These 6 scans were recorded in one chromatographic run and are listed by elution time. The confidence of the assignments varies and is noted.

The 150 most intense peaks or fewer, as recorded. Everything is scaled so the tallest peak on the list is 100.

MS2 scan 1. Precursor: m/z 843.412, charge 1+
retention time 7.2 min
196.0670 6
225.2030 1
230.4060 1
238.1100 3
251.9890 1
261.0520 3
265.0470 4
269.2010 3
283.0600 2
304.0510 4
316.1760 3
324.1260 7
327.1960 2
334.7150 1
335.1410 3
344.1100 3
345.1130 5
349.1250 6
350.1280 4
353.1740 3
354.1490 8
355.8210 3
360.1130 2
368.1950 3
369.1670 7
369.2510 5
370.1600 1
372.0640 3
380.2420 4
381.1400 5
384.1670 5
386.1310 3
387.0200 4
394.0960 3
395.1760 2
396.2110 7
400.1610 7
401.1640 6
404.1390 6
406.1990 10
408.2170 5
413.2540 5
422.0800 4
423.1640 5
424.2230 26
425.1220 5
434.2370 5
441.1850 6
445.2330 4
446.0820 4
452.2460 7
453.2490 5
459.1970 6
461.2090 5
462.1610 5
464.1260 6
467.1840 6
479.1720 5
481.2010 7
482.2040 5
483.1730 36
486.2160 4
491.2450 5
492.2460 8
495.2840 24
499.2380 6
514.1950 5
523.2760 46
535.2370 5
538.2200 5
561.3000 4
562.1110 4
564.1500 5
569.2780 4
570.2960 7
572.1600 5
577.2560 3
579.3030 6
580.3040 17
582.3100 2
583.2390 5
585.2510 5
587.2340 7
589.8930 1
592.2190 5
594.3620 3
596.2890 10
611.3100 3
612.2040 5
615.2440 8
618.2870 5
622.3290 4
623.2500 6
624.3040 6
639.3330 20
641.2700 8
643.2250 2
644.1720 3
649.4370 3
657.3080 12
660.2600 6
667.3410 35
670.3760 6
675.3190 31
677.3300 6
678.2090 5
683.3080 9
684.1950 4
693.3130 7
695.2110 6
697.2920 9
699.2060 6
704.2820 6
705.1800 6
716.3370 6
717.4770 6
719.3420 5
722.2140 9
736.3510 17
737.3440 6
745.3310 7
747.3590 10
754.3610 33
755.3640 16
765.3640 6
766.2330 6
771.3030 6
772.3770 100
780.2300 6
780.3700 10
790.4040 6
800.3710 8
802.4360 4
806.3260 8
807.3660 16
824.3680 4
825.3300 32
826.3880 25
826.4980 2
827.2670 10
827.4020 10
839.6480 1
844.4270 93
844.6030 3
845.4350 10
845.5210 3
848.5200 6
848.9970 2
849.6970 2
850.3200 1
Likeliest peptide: APPSAVGSSA - high
Backbone bonds with an ion: 8 of 9
Ion assignments: 353.1740 = b4; 406.1990 = b5-H2O; 424.2230 = b5; 452.2460 = internal PPSAV; 491.2450 = y6; 495.2840 = a6; 523.2760 = b6; 580.3040 = b7; 639.3330 = a8; 657.3080 = y8-H2O; 667.3410 = b8; 675.3190 = y8; 736.3510 = b9-H2O; 737.3440 = b9-H2O 13C; 754.3610 = b9; 755.3640 = b9 13C; 772.3770 = y9; 826.3880 = p-NH3; 827.4020 = p-NH3 13C

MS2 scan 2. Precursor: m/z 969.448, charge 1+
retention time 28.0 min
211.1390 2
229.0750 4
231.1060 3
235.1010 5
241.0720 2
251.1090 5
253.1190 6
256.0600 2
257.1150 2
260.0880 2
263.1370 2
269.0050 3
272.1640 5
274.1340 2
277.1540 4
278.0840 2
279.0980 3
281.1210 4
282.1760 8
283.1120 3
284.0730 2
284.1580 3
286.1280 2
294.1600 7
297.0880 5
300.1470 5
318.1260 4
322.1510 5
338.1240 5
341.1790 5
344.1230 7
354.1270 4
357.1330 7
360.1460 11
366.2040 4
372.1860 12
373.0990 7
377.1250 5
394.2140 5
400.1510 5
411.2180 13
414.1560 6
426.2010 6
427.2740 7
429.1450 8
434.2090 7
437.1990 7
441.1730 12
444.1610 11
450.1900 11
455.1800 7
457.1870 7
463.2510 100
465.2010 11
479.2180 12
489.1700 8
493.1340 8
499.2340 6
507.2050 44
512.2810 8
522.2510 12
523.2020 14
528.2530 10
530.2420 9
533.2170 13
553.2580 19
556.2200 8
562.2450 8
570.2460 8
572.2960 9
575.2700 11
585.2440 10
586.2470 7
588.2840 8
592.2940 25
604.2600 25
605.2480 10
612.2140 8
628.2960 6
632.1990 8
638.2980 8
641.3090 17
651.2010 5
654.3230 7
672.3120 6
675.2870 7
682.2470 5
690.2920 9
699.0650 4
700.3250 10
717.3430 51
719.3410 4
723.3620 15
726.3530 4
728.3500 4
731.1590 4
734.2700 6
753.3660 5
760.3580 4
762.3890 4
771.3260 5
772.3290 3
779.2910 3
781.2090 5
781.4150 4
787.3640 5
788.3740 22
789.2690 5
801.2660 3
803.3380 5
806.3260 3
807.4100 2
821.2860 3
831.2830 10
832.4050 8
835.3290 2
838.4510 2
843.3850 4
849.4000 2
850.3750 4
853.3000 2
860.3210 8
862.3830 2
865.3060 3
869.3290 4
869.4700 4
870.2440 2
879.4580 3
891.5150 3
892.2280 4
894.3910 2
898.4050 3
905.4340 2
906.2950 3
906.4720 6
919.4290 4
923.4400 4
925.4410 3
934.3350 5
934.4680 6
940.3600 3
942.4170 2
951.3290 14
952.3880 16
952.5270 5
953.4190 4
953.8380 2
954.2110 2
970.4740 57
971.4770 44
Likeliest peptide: FTEEPIAY - high
Backbone bonds with an ion: 5 of 7
From protein: Receptor-type tyrosine-protein phosphatase O (PTPRO, Q16827)
Ion assignments: 253.1190 = y2; 282.1760 = internal PIA; 366.2040 = y3; 411.2180 = internal EPIA; 457.1870 = internal TEEP; 463.2510 = y4; 479.2180 = a4; 507.2050 = b4; 592.2940 = y5; 604.2600 = b5; 717.3430 = b6; 788.3740 = b7

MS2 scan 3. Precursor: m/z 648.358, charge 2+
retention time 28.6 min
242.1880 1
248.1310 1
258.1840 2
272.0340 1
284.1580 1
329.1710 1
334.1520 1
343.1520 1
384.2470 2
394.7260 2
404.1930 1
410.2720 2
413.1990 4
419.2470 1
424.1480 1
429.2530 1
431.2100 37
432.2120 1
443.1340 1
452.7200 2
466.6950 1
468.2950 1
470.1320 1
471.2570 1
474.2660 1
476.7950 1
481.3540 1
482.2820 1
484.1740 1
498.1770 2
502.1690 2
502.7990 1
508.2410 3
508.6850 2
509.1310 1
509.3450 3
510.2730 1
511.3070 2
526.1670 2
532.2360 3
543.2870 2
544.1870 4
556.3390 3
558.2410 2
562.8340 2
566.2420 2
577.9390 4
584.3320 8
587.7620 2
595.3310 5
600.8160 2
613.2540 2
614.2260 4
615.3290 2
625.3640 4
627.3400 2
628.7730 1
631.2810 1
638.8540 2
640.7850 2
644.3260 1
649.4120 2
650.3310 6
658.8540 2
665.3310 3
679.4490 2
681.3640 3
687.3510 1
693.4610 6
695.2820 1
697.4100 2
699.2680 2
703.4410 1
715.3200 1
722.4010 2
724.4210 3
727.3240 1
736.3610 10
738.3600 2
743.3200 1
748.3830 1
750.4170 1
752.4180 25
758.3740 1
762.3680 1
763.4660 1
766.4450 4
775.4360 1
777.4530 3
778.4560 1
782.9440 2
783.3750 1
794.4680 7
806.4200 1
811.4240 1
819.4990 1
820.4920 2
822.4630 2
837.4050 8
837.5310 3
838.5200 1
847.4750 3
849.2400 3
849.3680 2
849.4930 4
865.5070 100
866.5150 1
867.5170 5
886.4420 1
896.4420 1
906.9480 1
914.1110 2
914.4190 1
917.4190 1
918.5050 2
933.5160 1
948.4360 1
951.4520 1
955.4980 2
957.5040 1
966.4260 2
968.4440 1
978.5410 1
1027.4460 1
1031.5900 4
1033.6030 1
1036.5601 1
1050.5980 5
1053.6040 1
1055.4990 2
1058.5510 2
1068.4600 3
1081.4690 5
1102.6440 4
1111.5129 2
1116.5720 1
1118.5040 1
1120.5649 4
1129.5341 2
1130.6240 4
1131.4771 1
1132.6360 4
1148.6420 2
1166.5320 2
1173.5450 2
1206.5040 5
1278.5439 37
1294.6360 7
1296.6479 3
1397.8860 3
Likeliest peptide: not identified

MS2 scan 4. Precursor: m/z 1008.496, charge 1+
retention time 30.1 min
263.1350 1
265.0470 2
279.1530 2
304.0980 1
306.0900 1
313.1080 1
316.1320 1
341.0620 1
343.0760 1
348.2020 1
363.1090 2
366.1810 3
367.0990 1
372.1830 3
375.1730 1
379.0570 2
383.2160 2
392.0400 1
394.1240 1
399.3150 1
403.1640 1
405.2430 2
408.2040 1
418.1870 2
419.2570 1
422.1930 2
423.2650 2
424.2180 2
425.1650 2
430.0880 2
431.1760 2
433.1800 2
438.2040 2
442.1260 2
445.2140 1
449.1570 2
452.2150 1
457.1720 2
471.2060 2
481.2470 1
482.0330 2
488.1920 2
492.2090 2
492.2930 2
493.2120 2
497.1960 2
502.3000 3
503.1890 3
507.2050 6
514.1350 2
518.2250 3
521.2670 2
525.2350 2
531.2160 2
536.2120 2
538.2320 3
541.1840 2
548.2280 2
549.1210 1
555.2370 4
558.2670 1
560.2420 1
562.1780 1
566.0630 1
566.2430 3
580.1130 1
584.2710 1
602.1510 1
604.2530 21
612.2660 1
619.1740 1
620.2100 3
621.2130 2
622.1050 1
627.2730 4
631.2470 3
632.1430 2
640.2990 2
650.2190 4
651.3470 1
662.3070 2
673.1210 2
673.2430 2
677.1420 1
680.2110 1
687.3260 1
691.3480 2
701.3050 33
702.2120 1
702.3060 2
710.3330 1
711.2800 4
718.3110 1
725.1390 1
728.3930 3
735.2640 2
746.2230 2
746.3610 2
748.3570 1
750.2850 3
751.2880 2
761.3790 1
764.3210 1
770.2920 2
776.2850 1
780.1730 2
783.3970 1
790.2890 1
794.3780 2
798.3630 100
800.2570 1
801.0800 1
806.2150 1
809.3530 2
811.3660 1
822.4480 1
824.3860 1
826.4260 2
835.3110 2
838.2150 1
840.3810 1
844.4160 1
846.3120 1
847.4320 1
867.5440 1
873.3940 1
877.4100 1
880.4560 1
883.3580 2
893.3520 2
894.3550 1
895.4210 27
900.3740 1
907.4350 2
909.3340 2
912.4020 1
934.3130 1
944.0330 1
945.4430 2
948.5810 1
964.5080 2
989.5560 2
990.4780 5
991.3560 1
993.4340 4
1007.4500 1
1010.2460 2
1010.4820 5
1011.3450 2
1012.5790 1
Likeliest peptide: IPPPPPEDF - very high
Backbone bonds with an ion: 6 of 8
From protein: Zyxin (ZYX, Q15942)
Ion assignments: 405.2430 = b4; 502.3000 = b5; 507.2050 = y4; 604.2530 = y5; 701.3050 = y6; 702.3060 = y6 13C; 728.3930 = b7; 798.3630 = y7; 877.4100 = y8-H2O; 895.4210 = y8; 990.4780 = p-H2O

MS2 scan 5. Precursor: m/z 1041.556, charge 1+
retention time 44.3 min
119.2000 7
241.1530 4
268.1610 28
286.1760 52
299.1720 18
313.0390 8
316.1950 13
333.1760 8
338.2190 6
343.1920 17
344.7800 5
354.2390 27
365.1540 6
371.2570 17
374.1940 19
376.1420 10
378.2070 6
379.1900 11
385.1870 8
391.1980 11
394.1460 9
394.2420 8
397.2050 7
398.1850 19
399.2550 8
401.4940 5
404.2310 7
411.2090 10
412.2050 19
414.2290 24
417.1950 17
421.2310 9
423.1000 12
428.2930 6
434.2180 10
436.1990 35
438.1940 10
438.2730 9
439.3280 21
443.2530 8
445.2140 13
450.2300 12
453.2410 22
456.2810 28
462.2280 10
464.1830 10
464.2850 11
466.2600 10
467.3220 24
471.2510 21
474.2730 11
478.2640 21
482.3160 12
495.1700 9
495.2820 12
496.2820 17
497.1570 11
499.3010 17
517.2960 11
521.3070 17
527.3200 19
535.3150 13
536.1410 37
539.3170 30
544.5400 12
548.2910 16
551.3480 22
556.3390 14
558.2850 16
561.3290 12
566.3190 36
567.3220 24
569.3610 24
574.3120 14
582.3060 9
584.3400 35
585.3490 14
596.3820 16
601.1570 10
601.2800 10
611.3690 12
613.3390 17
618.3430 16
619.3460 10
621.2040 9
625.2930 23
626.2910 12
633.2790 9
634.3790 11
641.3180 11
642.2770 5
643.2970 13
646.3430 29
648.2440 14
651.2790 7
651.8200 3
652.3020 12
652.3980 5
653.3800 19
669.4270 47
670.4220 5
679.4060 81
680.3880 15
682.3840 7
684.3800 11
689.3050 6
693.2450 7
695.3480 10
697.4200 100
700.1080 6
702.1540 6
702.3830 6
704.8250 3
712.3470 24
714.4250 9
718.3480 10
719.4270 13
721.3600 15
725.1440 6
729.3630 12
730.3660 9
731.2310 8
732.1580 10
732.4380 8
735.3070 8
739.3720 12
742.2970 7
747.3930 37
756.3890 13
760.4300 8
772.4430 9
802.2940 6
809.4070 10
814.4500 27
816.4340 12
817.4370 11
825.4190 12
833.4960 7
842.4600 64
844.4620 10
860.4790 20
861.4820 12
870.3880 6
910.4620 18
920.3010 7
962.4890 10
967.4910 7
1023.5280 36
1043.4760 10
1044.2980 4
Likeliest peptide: LTALQGLYY - high; alternatively TLAVAAGLYY - very low
The fragments do not clearly separate these candidates.
Backbone bonds with an ion: 6 of 8
From protein: Cohesin subunit SA-2 (STAG2, Q8N3U4)
Ion assignments, assuming the first: 286.1760 = b3; 299.1720 = internal LQG; 399.2550 = b4; 414.2290 = internal TALQ; 462.2280 = internal QGLY; 527.3200 = b5; 556.3390 = a6; 566.3190 = b6-H2O; 567.3220 = b6-H2O 13C; 584.3400 = b6; 585.3490 = b6 13C; 643.2970 = y5; 669.4270 = a7; 670.4220 = a7 13C; 679.4060 = b7-H2O; 680.3880 = b7-NH3; 697.4200 = b7; 739.3720 = y6-NH3; 756.3890 = y6; 842.4600 = b8-H2O; 860.4790 = b8; 861.4820 = b8 13C; 910.4620 = y8-H2O; 1023.5280 = p-H2O

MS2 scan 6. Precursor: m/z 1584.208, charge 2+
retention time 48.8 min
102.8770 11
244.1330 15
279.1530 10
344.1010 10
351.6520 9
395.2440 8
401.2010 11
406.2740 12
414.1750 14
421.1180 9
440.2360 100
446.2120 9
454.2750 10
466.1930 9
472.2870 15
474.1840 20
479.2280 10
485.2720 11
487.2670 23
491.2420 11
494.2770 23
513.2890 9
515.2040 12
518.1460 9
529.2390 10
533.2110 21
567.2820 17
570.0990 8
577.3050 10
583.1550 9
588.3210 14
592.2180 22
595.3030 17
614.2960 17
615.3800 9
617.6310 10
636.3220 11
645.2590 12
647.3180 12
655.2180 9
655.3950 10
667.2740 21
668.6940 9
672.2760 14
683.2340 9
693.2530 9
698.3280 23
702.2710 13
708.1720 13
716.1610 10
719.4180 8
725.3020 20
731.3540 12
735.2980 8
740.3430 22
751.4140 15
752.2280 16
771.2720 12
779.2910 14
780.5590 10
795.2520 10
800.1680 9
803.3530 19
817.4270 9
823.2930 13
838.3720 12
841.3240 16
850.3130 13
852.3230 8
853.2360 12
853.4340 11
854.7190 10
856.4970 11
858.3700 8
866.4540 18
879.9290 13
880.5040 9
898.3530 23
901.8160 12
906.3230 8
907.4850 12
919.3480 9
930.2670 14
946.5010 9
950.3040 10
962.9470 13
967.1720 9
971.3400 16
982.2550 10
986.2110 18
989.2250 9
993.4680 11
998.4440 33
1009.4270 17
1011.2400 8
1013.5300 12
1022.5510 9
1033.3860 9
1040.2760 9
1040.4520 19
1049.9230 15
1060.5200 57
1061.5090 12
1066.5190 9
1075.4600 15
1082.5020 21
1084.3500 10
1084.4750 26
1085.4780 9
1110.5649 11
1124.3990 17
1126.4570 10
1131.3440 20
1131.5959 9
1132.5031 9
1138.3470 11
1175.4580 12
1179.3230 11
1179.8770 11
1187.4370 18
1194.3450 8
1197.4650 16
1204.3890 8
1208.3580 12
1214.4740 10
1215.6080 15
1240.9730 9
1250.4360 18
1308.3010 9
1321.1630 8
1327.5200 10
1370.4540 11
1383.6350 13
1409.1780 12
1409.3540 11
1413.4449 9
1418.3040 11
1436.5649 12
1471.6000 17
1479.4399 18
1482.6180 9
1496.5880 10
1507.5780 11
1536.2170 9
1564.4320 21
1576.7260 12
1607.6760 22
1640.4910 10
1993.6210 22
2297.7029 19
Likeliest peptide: unknown

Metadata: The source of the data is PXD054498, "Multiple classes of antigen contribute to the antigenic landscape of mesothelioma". The sample material stems from Homo sapiens. Conditions of this sample: material: pleural effusion cells; clinical group: epithelioid malignant pleural mesothelioma; extract: HLA class I peptides (W6/32 immunoprecipitation). Protease: none. Spectra were acquired on Bruker Daltonics timsTOF series.